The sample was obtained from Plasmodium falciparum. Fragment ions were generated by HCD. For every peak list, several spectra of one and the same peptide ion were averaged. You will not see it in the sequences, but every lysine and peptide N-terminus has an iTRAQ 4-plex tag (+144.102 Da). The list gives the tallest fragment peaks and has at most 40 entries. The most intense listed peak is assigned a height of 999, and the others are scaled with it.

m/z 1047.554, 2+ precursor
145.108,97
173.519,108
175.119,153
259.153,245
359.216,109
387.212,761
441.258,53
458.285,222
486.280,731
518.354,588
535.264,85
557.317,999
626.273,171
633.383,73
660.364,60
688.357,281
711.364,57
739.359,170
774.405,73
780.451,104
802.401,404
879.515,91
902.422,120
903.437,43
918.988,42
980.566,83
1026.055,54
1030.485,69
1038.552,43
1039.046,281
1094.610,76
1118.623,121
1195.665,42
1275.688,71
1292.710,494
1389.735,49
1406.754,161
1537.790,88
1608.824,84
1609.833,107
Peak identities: 175.119: y1 +R | 518.354: y3 +AK | 633.383: y4 +D | 780.451: y5 +F | 879.515: y6 +V | 980.566: y7 +T | 1094.610: y8 +N | 1195.665: y9 +T | 1292.710: y10 +P | 1406.754: y11 +N | 1537.790: y12 +M | 1608.824: y13 +A | 259.153: b1 +N | 387.212: b2 +Q | 486.280: b3 +V | 557.317: b4 +A | 688.357: b5 +M | 802.401: b6 +N | 1275.688: y10-17 | 1389.735: y11-17 | 359.216: a2 | 458.285: a3 | 660.364: a5 | 774.405: a6 | 1038.552: precursor-18^2 | 1039.046: precursor-17^2 | 145.108: cleaved tag | 1609.833: y13+i
Peptide: NQVAMNPTNTVFDAKR (prob. 99%)
Molecular formula: C84[13C]6H148N26[15N]2O27S; Theoretical neutral mass: 2093.0931 Da; Explained intensity: 86%; Order not fixed by the main ion series: A14-K15